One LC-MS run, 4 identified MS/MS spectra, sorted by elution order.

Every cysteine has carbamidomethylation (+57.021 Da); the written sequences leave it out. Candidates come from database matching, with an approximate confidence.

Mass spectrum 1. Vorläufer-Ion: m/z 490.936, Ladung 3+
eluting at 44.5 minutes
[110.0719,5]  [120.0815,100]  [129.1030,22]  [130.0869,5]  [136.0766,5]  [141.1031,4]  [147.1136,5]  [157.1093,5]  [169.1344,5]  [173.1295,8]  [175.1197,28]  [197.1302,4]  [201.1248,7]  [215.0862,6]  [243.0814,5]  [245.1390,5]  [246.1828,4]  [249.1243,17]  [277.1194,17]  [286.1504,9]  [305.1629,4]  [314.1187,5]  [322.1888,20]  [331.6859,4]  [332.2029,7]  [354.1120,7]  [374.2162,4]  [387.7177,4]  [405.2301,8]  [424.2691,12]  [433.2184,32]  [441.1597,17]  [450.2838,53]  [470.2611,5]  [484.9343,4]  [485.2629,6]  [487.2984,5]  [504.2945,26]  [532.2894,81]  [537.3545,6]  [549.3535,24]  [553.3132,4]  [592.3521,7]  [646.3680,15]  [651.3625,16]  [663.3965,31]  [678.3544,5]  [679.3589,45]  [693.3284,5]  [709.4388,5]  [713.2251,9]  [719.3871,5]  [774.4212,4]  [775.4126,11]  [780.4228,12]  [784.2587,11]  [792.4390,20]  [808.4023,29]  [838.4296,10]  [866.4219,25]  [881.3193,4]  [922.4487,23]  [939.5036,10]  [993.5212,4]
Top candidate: REFVFENVKFR [near certain, 99%]
Annotated peaks: 120.0815 imm F; 157.1093 y(1)-H2O; 175.1197 y(1); 249.1243 int(EF-CO); 277.1194 int(EF); 286.1504 b(2); 305.1629 y(2)-NH3; 322.1888 y(2); 332.2029 y(5) 2+; 387.7177 y(6)-H2O 2+; 405.2301 a(3); 433.2184 b(3); 450.2838 y(3); 470.2611 y(7) 2+; 484.9343 parent-H2O 3+; 485.2629 parent-NH3 3+; 504.2945 a(4); 532.2894 b(4); 549.3535 y(4); 646.3680 y(5)-NH3; 651.3625 a(5); 663.3965 y(5); 679.3589 b(5); 774.4212 y(6)-H2O; 775.4126 y(6)-NH3; 792.4390 y(6); 808.4023 b(6); 922.4487 b(7); 939.5036 y(7)

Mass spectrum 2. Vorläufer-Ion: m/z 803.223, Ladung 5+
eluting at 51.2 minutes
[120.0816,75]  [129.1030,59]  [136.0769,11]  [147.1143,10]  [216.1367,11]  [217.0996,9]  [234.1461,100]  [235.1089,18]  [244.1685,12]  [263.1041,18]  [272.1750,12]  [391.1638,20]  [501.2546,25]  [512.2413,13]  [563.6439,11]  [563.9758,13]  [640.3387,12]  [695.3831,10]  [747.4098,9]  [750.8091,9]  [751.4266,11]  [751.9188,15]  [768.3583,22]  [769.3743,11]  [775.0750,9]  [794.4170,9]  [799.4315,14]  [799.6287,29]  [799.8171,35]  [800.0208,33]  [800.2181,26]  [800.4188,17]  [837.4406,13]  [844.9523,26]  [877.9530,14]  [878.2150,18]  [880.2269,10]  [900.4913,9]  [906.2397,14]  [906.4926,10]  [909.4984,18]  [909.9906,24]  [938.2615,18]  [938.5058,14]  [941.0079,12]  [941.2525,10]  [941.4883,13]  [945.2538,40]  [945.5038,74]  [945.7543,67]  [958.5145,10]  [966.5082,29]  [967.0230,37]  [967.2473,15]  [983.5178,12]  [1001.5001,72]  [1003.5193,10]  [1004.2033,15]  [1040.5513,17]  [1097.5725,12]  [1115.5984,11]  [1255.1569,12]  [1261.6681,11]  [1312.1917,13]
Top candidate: FDQLNIQRTQKKAFVDFNEGEIKFIPTYKYDSK at M+1 [very likely, 90%]
Annotated peaks: 120.0816 imm F; 129.1030 y(1)-H2O; 136.0769 imm Y; 147.1143 y(1); 216.1367 y(2)-H2O; 234.1461 y(2); 235.1089 a(2); 263.1041 b(2); 391.1638 b(3); 501.2546 y(8) 2+; 512.2413 y(4); 563.6439 y(14) 3+; 563.9758 y(14) 3+ iso1; 640.3387 y(5); 695.3831 y(11) 2+; 751.9188 y(12) 2+; 768.3583 int(PTYKYD); 775.0750 b(19) 3+; 799.4315 parent-H2O 5+; 799.6287 parent-NH3 5+; 844.9523 y(14) 2+; 900.4913 b(15)-H2O 2+; 909.4984 b(15) 2+; 958.5145 b(16)-NH3 2+; 966.5082 y(16) 2+; 967.0230 b(16) 2+; 1001.5001 y(8); 1004.2033 b(25) 3+; 1040.5513 b(17) 2+; 1097.5725 b(18) 2+; 1255.1569 b(21) 2+; 1261.6681 y(10)

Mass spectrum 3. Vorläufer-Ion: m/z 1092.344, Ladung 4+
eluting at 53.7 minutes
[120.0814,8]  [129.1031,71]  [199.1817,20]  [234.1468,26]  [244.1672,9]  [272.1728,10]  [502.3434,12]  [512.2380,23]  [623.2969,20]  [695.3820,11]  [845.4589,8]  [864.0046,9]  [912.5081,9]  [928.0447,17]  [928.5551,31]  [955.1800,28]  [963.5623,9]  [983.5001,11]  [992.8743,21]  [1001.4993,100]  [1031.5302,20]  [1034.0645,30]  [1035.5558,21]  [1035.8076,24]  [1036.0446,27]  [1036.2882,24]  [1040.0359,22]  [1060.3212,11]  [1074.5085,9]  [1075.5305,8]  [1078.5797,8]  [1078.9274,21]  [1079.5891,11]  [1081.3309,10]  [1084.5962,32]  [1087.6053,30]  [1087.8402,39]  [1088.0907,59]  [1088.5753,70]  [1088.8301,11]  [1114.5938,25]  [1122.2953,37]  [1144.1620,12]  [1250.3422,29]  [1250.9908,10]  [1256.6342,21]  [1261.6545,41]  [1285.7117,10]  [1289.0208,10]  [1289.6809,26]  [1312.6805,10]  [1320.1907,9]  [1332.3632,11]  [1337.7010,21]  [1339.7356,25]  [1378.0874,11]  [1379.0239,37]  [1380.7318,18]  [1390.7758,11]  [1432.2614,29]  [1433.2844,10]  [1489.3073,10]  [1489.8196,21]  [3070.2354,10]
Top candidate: LLKFDQLNIQRTQKKAFVDFNEGEIKFIPTYKYDSK at M+1 [very likely, 90%]
Annotated peaks: 120.0814 imm F; 129.1031 y(1)-H2O; 199.1817 a(2); 234.1468 y(2); 502.3434 b(4); 512.2380 y(4); 623.2969 y(5)-NH3; 695.3820 y(11) 2+; 864.0046 b(14) 2+; 928.0447 b(15) 2+; 955.1800 b(24) 3+; 963.5623 b(16) 2+; 983.5001 y(8)-H2O; 992.8743 b(25) 3+; 1001.4993 y(8); 1031.5302 y(17)-NH3 2+; 1035.5558 b(26) 3+; 1040.0359 y(17) 2+; 1084.5962 b(27) 3+; 1087.6053 parent-H2O 4+; 1087.8402 parent-NH3 4+; 1088.0907 parent-NH3 4+ iso1; 1114.5938 y(9); 1122.2953 b(28) 3+; 1144.1620 b(19) 2+; 1250.3422 y(31) 3+; 1261.6545 y(10); 1320.1907 y(22) 2+; 1337.7010 y(33) 3+; 1339.7356 b(33) 3+; 1378.0874 b(34) 3+; 1432.2614 b(24) 2+

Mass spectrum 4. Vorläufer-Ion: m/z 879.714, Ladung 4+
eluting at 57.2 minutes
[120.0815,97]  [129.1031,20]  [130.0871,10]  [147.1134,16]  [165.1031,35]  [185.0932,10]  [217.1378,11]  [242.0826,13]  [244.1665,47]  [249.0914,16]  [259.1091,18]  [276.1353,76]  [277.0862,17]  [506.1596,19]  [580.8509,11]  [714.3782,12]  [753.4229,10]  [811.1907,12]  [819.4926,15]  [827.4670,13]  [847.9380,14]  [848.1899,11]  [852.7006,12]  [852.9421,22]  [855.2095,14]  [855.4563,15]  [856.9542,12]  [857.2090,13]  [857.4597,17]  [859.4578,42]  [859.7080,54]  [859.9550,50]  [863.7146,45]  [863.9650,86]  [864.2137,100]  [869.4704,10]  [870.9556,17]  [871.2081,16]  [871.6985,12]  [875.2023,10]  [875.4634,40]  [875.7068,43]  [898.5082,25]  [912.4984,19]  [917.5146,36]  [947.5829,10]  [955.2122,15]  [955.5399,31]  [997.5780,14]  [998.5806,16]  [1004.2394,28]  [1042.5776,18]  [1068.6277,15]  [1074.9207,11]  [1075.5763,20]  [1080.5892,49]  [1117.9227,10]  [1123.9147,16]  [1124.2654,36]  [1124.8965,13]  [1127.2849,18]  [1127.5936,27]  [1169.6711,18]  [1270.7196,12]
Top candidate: M[+15.9949]ENDFLPSLELSRREFVFENVKFRQLQK [very likely, 90%]
Annotated peaks: 120.0815 imm F; 129.1031 y(1)-H2O; 130.0871 y(1)-NH3; 147.1134 y(1); 249.0914 a(2); 277.0862 b(2); 506.1596 b(4); 580.8509 y(9) 2+; 819.4926 y(6); 852.9421 b(14) 2+; 863.7146 parent-CH4SO 4+; 863.9650 parent-CH4SO 4+ iso1; 864.2137 parent-CH4SO 4+ iso2; 875.2023 parent-H2O 4+; 875.4634 parent-NH3 4+; 875.7068 parent-NH3 4+ iso1; 917.5146 y(22) 3+; 947.5829 y(7); 955.2122 y(23) 3+; 955.5399 y(23) 3+ iso1; 1004.2394 y(24) 3+; 1042.5776 y(25) 3+; 1080.5892 y(26) 3+; 1123.9147 b(27) 3+

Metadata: The material is from Homo sapiens. Cleavage enzyme: trypsin. The method of fragmentation was HCD.